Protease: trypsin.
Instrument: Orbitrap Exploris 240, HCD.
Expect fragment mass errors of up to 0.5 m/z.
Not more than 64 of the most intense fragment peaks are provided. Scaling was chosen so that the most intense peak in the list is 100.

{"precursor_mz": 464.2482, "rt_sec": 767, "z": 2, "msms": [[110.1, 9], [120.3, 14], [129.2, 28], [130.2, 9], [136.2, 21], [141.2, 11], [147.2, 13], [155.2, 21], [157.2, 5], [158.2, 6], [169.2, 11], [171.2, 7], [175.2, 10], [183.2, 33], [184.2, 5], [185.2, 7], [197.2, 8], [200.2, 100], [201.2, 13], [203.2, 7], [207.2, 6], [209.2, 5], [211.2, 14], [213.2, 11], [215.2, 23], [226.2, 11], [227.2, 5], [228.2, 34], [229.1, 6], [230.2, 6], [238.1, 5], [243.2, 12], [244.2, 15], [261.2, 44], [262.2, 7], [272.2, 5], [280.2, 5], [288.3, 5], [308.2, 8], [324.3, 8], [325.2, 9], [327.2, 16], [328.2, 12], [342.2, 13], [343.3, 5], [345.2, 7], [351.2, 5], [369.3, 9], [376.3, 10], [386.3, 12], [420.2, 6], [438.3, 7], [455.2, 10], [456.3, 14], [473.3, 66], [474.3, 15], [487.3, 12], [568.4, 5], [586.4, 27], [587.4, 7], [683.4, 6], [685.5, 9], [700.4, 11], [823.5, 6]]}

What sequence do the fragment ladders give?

Precursor m/z = 464.2482, charge = 2+, neutral mass = 926.482 Da.

The y series is read from the C-terminus and starts from water plus a proton (19.018):
y1 147.2: +128.2 = K/Q
y2 261.2: +114.0 = N
y3 376.3: +115.1 = D
y4 473.3: +97.0 = P
y5 586.4: +113.1 = L/I
y6 700.4: +114.0 = N
Remaining mass between the last y ion and MH+: 227.1 = maybe A + R, or K/Q + V, or L/I + N; order not shown

b ions read from the N-terminal end; the starting point is a proton (1.007):
b2 228.2: +227.2 = maybe A + R, or K/Q + V, or L/I + N; order not shown
b3 342.2: +114.0 = N

These steps get as far as (227.2 Da)NLPDN(K/Q), leaving the gaps open. Leu and Ile weigh the same, so both are written L.

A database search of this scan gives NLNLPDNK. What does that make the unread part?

227.2 = NL (calculated 227.127)
Whole peptide: calculated 926.482 Da, measured 926.482.

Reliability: 99%
Labelled peaks: 129.2 = y1-H2O; 147.2 = y1; 200.2 = a2; 211.2 = b2-NH3; 228.2 = b2; 243.2 = y2-H2O; 244.2 = y2-NH3; 261.2 = y2; 324.3 = b3-H2O; 325.2 = b3-NH3; 342.2 = b3; 376.3 = y3; 438.3 = b4-NH3; 473.3 = y4; 474.3 = y4 13C; 568.4 = y5-H2O; 586.4 = y5; 587.4 = y5 13C; 683.4 = y6-NH3; 700.4 = y6